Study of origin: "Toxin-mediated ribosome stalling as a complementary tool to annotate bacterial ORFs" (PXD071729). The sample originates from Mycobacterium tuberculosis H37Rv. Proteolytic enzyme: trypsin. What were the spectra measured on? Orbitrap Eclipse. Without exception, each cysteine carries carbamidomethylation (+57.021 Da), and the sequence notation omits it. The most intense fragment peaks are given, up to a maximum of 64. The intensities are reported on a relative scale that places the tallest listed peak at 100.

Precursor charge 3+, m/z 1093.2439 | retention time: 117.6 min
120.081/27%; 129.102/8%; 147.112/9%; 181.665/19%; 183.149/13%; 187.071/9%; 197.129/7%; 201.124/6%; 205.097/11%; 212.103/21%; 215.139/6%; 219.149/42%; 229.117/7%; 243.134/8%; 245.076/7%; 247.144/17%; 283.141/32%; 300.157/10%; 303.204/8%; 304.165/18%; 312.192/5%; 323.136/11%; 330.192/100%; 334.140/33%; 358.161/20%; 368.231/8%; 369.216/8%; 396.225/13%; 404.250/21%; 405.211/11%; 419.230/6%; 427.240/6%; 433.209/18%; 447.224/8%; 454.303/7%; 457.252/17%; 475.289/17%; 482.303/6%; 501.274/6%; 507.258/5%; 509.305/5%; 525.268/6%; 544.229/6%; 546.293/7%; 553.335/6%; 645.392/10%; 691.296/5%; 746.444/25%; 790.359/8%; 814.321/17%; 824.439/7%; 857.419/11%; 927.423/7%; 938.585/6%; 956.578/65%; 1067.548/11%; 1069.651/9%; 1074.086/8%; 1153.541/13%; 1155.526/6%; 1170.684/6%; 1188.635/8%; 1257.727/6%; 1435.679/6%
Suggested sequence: VFGEIEDIVEPNAILGSNTSTLPITGLATGVK and a sodium ion in place of a proton (+21.982 Da), position not fixed by the fragments
How sure: 90%
Protein: Probable fatty oxidation protein FadB (fadB, O53872); Protein positions: 422-453; Species: Mycobacterium tuberculosis
Identified fragments:
  147.112 y1
  303.204 y3
  404.250 y4
  475.289 y5
  645.392 y7
  746.444 y8
  956.578 y10
  1069.651 y11
  1257.727 y13
  247.144 b2
  304.165 b3
  433.209 b4
  546.293 b5
  790.359 b7
  1153.541 b10
  1435.679 b13
  129.102 y1-H2O
  219.149 a2
  405.211 a4
  283.141 PNA internal
  300.157 GEI internal
  312.192 TLP internal
  334.140 FGE internal
  358.161 IED internal
  369.216 PITG internal
  396.225 PNAI internal
  447.224 FGEI internal
  509.305 PNAIL internal
  553.335 PITGLA internal
  120.081 imm F